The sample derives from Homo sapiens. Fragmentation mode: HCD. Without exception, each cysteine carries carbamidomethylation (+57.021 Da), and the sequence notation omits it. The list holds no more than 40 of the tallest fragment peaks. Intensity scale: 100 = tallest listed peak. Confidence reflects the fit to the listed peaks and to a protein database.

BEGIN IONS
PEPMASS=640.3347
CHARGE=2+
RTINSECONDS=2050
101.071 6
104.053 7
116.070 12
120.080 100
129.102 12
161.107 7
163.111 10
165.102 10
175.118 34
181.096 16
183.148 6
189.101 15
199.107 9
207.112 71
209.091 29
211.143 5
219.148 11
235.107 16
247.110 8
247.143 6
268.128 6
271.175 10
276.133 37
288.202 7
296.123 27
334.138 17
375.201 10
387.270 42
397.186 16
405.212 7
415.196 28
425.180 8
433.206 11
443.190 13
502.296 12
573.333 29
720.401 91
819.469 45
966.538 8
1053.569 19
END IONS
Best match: EPSFVFADVIR
Conf.: 99%
Molecular formula: C60H90N14O17
Error: -4.7 ppm
Bonds covered: 9 of 10
From protein: Semaphorin-4D (SEMA4D, Q92854)
Residues the ladder does not order: E1-P2
Peaks accounted for: 120.080 (F immonium) | 175.118 (y1) | 199.107 (a2) | 207.112 (SF-CO internal) | 209.091 (b2-H2O) | 219.148 (FV-CO internal) | 235.107 (SF internal) | 247.143 (FV internal) | 271.175 (y2-NH3) | 288.202 (y2) | 296.123 (b3-H2O) | 334.138 (FAD internal) | 387.270 (y3) | 433.206 (VFAD internal) | 443.190 (b4-H2O) | 502.296 (y4) | 573.333 (y5) | 720.401 (y6) | 819.469 (y7) | 966.538 (y8) | 1053.569 (y9)